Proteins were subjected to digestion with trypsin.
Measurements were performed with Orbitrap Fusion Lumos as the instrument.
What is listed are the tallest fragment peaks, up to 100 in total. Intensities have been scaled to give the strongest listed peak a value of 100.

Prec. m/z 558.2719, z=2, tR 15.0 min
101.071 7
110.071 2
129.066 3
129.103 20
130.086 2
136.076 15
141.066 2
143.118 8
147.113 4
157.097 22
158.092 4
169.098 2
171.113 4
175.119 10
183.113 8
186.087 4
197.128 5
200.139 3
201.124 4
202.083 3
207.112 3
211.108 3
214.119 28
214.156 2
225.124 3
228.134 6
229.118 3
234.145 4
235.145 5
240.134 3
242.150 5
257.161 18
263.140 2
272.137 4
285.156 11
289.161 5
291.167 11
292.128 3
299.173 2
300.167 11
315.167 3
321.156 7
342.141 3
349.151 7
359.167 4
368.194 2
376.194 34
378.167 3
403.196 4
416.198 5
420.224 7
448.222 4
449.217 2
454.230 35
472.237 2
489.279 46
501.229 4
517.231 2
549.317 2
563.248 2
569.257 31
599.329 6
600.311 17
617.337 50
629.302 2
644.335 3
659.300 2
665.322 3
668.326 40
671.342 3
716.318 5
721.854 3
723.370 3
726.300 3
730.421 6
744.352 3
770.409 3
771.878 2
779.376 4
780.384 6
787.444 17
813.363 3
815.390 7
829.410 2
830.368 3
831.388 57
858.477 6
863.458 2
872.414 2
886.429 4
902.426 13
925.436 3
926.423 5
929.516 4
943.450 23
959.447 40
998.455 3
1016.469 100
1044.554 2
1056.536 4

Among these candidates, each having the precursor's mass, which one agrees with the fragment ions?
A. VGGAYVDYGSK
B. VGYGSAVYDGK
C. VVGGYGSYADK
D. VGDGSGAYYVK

VGGAYVDYGSK, candidate A.

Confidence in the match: near certain
Marked peaks:
m/z 101.07: GA-CO internal
m/z 129.07: GA internal
m/z 129.10: a2
m/z 130.09: y1-NH3
m/z 136.08: imm Y
m/z 147.11: y1
m/z 157.10: b2
m/z 186.09: GGA internal
m/z 214.12: b3
m/z 234.15: y2
m/z 235.15: YV-CO internal
m/z 257.16: a4
m/z 263.14: YV internal
m/z 285.16: b4
m/z 291.17: y3
m/z 292.13: GAY internal
m/z 349.15: GGAY internal
m/z 378.17: YVD internal
m/z 416.20: y7²⁺
m/z 420.22: a5
m/z 448.22: b5
m/z 454.23: y4
m/z 569.26: y5
m/z 668.33: y6
m/z 831.39: y7
m/z 902.43: y8
m/z 959.45: y9
m/z 998.46: y10-H2O
m/z 1016.47: y10
Likely interfering peptide: INSAKDDAAGLQISNR/3 at m/z 558.29, with y1 175.12, b2 228.13, y2 289.16, b3 315.17, y3 376.19, y4 489.28, y5 617.34, y6 730.42, b7 744.35, y7 787.44, b8 815.39, y8 858.48, b9 886.43, y9 929.52, b10 943.45, b11 1056.54